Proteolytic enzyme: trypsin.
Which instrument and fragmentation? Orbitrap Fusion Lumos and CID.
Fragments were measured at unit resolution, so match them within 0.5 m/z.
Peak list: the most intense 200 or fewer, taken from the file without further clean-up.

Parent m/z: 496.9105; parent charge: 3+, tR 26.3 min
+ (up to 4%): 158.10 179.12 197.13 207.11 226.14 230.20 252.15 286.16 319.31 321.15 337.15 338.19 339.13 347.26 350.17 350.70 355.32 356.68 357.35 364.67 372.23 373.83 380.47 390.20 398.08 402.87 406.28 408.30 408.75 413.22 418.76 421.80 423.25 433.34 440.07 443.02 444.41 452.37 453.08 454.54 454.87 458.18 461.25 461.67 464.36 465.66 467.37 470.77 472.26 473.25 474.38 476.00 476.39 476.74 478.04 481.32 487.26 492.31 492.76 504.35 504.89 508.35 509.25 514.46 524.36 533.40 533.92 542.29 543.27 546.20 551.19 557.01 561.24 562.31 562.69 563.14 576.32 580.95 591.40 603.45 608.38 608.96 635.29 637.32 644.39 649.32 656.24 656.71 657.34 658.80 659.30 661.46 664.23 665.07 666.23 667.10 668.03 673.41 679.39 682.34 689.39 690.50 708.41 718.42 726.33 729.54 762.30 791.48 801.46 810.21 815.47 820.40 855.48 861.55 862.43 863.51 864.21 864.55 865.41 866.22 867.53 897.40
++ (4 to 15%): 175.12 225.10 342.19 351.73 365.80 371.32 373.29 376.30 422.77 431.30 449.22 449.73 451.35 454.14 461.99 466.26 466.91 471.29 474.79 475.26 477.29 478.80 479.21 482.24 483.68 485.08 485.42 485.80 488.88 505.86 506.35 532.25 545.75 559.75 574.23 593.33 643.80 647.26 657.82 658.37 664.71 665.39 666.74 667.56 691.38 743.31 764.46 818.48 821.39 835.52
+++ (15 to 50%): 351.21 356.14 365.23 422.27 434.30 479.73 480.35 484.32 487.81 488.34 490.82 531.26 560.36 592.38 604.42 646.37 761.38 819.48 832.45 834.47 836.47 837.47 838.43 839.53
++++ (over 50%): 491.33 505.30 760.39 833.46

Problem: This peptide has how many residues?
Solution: Residue count: 10.

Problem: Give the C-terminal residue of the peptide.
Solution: Arginine (R)

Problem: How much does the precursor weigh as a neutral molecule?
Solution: The expression (m/z − 1.00728) × 3 evaluates to 1487.710 Da.

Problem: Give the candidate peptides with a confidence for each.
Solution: {"[TMTpro]-AESHNDC[Carbamidomethyl]PVR": 0.99}

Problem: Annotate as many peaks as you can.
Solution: y1 (175.12) | y3 (371.32) | y4 (531.26) | y5 (646.37) | y6 (760.39) | y7++ (449.22) | b1 (376.30) | b2 (505.30) | b3 (592.38) | b4++ (365.23) | b5++ (422.27) | b6++ (479.73) | b7++ (559.75) | b9++ (657.82) | parent-H2O+++ (491.33) | y3 M+1 (372.23) | y4 M+1 (532.25) | b3 M+1 (593.33) | y5 M+1 (647.26) | y6 M+1 (761.38)

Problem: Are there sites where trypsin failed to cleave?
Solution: None were missed.

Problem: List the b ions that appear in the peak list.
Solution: b1, b2, b3, b4, b5, b6, b7 and b9.

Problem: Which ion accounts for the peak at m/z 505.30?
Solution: m/z 505.30 is b2: the first 2 residues (AE), charge 1+.

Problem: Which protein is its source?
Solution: Uridine phosphorylase 1 (UPP1, Q16831), residues 11 to 20.